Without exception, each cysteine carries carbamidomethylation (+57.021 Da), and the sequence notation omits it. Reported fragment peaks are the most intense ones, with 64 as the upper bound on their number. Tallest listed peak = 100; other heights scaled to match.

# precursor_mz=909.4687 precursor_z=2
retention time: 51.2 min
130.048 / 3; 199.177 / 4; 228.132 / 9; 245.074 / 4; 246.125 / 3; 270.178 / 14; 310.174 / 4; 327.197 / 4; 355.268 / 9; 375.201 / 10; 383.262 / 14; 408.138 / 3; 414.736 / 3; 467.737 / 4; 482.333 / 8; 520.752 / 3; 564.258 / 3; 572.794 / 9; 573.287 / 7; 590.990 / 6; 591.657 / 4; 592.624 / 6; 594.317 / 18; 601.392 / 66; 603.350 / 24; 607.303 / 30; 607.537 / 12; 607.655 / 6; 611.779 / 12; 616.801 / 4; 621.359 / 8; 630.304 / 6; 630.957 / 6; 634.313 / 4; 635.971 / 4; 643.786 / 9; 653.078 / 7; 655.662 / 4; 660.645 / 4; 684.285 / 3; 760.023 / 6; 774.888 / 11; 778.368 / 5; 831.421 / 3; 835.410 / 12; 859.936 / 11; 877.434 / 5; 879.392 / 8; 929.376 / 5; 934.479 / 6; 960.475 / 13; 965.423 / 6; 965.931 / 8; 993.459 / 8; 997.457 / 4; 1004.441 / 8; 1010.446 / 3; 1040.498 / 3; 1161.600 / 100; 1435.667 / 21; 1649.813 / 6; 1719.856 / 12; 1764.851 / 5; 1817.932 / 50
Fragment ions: 270.178 b3; 310.174 y2; 355.268 a4; 383.262 b4; 616.801 y10-18^2+; 774.888 y13^2+; 831.421 y14^2+; 859.936 y15^2+; 993.459 y8; 1435.667 y12; 1817.932 precursor
Sequence: VGLINAEKPENLDDYK (very likely, 90%)
Mods: none
Chemical formula: C80H128N20O28
Calculated mass: 1816.9207 Da
Precursor mass error: +1.2 ppm
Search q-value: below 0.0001
Precursor neutral mass: 1816.923 Da

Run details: Organism of origin: Cuniculiplasma divulgatum. The study asks how the acidophilic archaeon Cuniculiplasma divulgatum responds to a short cold shock. Triplicate exponential cultures grown at 37 °C were split; one half was placed at 0 °C for 3 h while the other half stayed at 37 °C, and intracellular proteomes were compared by label-free quantification. Recorded for this sample: strain: S5 (JCM 30642T); material: cells; medium: modified DSMZ medium 88. The proteins were cleaved with trypsin.